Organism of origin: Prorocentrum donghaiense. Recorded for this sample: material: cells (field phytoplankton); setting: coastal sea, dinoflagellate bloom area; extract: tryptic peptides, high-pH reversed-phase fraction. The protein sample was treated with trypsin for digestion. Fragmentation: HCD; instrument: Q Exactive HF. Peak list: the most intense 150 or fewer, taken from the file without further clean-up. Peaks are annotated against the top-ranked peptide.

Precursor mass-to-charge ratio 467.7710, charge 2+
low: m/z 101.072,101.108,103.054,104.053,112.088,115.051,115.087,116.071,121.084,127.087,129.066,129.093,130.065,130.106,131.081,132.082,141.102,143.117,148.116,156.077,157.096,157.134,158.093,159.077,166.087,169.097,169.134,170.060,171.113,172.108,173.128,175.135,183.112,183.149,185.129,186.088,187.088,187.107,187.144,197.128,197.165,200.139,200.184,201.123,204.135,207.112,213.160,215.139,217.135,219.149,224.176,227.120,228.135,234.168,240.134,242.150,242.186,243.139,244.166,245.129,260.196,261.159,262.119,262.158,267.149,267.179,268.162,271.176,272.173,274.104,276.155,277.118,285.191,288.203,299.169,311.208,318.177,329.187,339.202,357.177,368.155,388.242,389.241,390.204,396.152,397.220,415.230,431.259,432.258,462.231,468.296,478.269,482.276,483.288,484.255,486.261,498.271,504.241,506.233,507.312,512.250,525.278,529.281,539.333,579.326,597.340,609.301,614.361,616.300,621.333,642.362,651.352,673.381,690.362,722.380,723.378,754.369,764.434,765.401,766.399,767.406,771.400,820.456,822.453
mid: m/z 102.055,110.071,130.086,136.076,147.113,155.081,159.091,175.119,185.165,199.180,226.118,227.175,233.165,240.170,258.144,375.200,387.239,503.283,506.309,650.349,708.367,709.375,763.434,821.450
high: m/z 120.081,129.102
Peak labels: 129.102 = y1-18, 120.081 = Imm-F, 147.113 = y1, 130.086 = y1-17, 650.349 = y5, 763.434 = y6, 503.283 = y4, 258.144 = y2-18, 102.055 = Imm-E, 375.200 = int(LFN), 121.084 = Imm-F 13C, 389.241 = y3, 276.155 = y2, 764.434 = y6 13C, 130.106 = y1-18 13C, 651.352 = y5 13C, 243.139 = y4-18^2+, 101.108 = Imm-K, 486.261 = y4-17, 415.230 = b3-17, 172.108 = b1, 357.177 = int(NLE), 432.258 = b3, 268.162 = b2-17, 529.281 = b4-17, 285.191 = b2, 771.400 = b6-17, 504.241 = int(FNLE), 642.362 = b5-17, 148.116 = y1 13C, 267.179 = b2-18
Candidate: (carb)-KLFNLEK
Match probability: 0.70
Competing matches: K(carb)LFNLEK (prob. 0.15)